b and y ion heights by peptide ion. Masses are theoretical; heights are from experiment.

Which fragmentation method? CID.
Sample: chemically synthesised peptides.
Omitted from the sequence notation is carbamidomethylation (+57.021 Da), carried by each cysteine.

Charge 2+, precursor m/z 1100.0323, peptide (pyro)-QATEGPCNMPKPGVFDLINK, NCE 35
374.240	6	y3
413.167	1	b4
470.188	8	b5
487.324	24	y4
565.832	3	y10^2+
567.241	6	b6
602.351	7	y5
614.358	2	y11^2+
725.826	2	b14^2+
727.272	7	b7
749.419	16	y6
816.915	5	y14^2+
841.315	8	b8
848.488	5	y7
856.874	9	b16^2+
865.442	25	y15^2+
893.953	100	y16^2+
905.509	6	y8
958.474	12	y17^2+
969.958	6	b18^2+
972.355	88	b9
1002.562	99	y9
1008.998	14	y18^2+
1026.979	1	b19^2+
1044.516	2	y19^2+
1069.408	5	b10
1130.657	5	y10
1197.503	3	b11
1227.710	93	y11
1294.555	1	b12
1358.750	17	y12
1450.645	2	b14
1472.793	7	y13
1597.714	2	b15
1632.824	3	y14
1712.741	30	b16
1729.876	3	y15
1786.898	2	y16
1825.825	6	b17
1938.909	9	b18

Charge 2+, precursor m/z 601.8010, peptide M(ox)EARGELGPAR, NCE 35
400.230	6	y4
463.762	100	y9^2+
513.314	25	y5
514.745	6	b10^2+
561.245	19	b5
690.288	19	b6
699.378	12	y7
1028.483	6	b10

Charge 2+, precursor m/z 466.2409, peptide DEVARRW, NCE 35
205.097	6	y1
245.077	11	b2
344.145	36	b3
361.198	3	y2
364.196	17	b6^2+
408.727	100	y6^2+
415.182	1	b4
571.283	17	b5
588.336	3	y4
727.385	1	b6

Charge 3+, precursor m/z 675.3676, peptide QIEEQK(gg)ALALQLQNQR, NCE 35
242.150	9	b2
303.178	16	y2
329.685	4	y5^2+
371.193	3	b3
393.714	8	y6^2+
417.220	72	y3
450.257	12	y7^2+
471.238	1	b7^2+
485.775	10	y8^2+
500.235	4	b4
527.780	11	b8^2+
542.317	7	y9^2+
545.279	100	y4
563.299	19	b9^2+
577.836	4	y10^2+
619.841	15	b10^2+
628.294	11	b5
658.363	81	y5
683.870	11	b11^2+
698.905	11	y11^2+
740.412	26	b12^2+
762.934	5	y12^2+
786.422	57	y6
804.441	27	b13^2+
827.455	7	y13^2+
861.463	13	b14^2+
870.432	3	b6
891.977	33	y14^2+
899.506	23	y7
925.492	12	b15^2+
941.469	3	b7
948.518	2	y15^2+
970.543	13	y8
1054.553	3	b8
1083.627	3	y9
1125.590	5	b9
1238.674	3	b10

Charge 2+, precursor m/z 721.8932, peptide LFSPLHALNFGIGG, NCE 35
246.145	3	y3
261.160	3	b2
303.166	5	y4
348.192	5	b3
450.235	11	y5
548.301	5	y11^2+
558.329	2	b5
564.278	12	y6
570.814	4	b10^2+
591.817	15	y12^2+
599.324	32	b11^2+
655.866	100	b12^2+
665.351	4	y13^2+
677.362	8	y7
684.377	33	b13^2+
695.388	8	b6
748.399	4	y8
766.425	10	b7
879.509	24	b8
885.458	4	y9
993.552	22	b9
1095.595	14	y11
1140.620	24	b10
1182.627	14	y12
1197.641	25	b11
1310.726	1	b12

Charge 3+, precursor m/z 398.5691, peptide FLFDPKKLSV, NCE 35
261.160	10	b2
336.226	100	y6^2+
467.274	30	y8^2+
523.255	38	b4
523.816	13	y9^2+

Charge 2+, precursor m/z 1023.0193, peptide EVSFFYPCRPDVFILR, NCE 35
316.150	2	b3
401.287	1	y3
548.355	8	y4
588.321	3	y9^2+
593.771	2	b9^2+
610.287	4	b5
636.848	7	y10^2+
647.424	98	y5
699.811	2	b11^2+
718.379	5	y11^2+
749.345	2	b12^2+
762.451	6	y6
773.350	3	b6
791.914	7	y12^2+
822.879	1	b13^2+
859.504	22	y7
865.448	6	y13^2+
870.403	5	b7
879.421	6	b14^2+
908.964	14	y14^2+
935.963	6	b15^2+
958.498	60	y15^2+
1015.605	4	y8
1175.635	4	y9
1186.535	12	b9
1272.688	5	y10
1283.588	3	b10
1398.615	100	b11
1435.751	4	y11
1497.683	6	b12
1582.820	1	y12
1644.752	4	b13
1729.888	1	y13
1757.836	5	b14
1870.920	11	b15

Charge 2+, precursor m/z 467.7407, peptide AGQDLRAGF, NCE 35
166.086	23	y1
223.108	11	y2
257.124	14	b3
294.145	22	y3
321.172	4	b6^2+
339.682	6	y6^2+
356.690	6	b7^2+
372.151	23	b4
385.201	23	b8^2+
403.711	77	y7^2+
432.222	36	y8^2+
450.246	100	y4
485.235	15	b5
563.330	41	y5
641.337	30	b6
678.357	71	y6
712.374	15	b7
769.395	21	b8
806.416	6	y7
863.437	3	y8

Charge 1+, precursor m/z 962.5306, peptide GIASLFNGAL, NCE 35
374.203	1	y4
442.266	4	b5
521.272	22	y5
589.334	20	b6
634.356	9	y6
703.377	25	b7
721.388	17	y7
760.399	28	b8
792.425	20	y8
831.436	100	b9
905.509	4	y9